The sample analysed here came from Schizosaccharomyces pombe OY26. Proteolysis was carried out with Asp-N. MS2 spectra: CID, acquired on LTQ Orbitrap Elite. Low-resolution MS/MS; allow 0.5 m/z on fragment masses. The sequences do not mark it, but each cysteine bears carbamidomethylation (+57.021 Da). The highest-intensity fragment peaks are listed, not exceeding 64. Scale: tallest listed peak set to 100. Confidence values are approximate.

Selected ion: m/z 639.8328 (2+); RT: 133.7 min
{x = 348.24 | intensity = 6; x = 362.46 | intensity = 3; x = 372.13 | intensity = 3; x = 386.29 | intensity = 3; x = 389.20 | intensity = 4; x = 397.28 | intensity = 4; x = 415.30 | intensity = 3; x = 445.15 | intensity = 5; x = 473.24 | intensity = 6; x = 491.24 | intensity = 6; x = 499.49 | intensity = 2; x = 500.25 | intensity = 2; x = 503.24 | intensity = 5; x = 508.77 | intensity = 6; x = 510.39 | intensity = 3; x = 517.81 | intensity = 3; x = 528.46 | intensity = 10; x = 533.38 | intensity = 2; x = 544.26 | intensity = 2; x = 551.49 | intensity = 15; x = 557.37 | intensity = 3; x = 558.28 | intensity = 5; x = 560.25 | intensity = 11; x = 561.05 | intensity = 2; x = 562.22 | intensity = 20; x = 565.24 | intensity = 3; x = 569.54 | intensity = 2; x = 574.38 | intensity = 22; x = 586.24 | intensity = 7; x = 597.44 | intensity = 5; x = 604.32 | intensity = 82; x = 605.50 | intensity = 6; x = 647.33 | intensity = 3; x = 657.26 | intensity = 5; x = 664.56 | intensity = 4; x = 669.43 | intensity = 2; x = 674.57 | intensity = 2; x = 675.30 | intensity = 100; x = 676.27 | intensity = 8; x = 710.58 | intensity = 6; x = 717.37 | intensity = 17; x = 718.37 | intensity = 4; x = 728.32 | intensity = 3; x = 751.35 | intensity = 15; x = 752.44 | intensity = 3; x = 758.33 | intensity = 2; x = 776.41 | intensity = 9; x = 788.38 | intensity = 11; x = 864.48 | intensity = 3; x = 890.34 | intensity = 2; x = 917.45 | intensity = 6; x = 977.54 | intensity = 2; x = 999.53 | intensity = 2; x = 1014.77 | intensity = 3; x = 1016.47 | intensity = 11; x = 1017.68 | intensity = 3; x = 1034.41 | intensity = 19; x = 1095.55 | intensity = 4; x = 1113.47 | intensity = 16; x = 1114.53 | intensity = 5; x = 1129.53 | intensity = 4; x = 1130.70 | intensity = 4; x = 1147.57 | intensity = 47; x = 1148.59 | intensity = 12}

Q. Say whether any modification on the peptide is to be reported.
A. No reportable modification.

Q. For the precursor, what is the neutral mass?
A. 1277.651 Da, calculated as (m/z − 1.00728) × 2.

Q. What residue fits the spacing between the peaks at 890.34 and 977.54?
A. Gap: 87.20 | Match: serine (S) | Residue mass: 87.03

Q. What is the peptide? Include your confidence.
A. {"DVFEALTNSGII": "firm"}

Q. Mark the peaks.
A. 675.30 [b6] | 604.32 [y6] | 1147.57 [b11] | 562.22 [b5] | 1034.41 [b10] | 717.37 [y7] | 1148.59 [b11 13C] | 1016.47 [b10-H2O] | 788.38 [y8] | 776.41 [b7] | 676.27 [b6 13C] | 586.24 [y6-H2O] | 917.45 [y9] | 473.24 [b4-H2O] | 491.24 [b4] | 605.50 [y6 13C] | 503.24 [y5] | 657.26 [b6-H2O] | 1129.53 [b11-H2O] | 389.20 [y4] | 718.37 [y7 13C] | 647.33 [a6] | 758.33 [b7-H2O] | 977.54 [b9] | 890.34 [b8] | 544.26 [b5-H2O]

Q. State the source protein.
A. Probable UTP--glucose-1-phosphate uridylyltransferase (fyu1, P78811), residues 224 to 235.

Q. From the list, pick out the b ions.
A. b4, b5, b6, b7, b8, b9, b10 and b11.

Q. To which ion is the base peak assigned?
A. The ion b6 gives the peak at m/z 675.30; it corresponds to the first 6 residues (DVFEAL), charge 1+.